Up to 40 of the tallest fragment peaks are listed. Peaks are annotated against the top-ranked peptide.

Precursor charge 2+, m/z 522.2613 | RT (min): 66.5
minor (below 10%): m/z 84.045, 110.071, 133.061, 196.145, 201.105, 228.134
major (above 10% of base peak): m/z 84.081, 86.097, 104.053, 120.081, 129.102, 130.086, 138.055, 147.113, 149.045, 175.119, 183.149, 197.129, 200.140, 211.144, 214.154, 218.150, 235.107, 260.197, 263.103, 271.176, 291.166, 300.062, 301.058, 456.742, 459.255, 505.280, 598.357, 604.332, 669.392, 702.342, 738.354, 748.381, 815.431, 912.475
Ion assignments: y1 +K (147.11) | y3 +SG (291.17) | y5 +PA (459.26) | y7 +NE (702.34) | y8 +I (815.43) | y9 +P (912.48) | y9^2 (456.74) | y1-18 (129.10) | y1-17 (130.09) | a2 (201.11) | internal PI-28 (183.15) | internal IN-28 (200.14) | internal PI (211.14) | internal IN (228.13) | Imm-E-18 (84.05) | Imm-K-17 (84.08) | Imm-L/I (86.10) | Imm-M (104.05)
What it could be:
  MPINEPASGK (near certain, 99%)
PTMs: none; Molecular formula: C44H74N12O15S; Precursor error: -3.5 ppm; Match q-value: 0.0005; Protein: 4-hydroxyphenylpyruvate dioxygenase (TRIADDRAFT_64341, B3SAN2); Residues: 259-268; Measured neutral mass: 1042.508 Da; Stretches of unproven order: N4-E5, P6-A7, S8-G9

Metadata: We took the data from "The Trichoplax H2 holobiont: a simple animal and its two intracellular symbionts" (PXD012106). Source species: Trichoplax sp. H2. Sample conditions: material: whole animals. Digestion was done with trypsin. Run on Q Exactive, fragmented with HCD.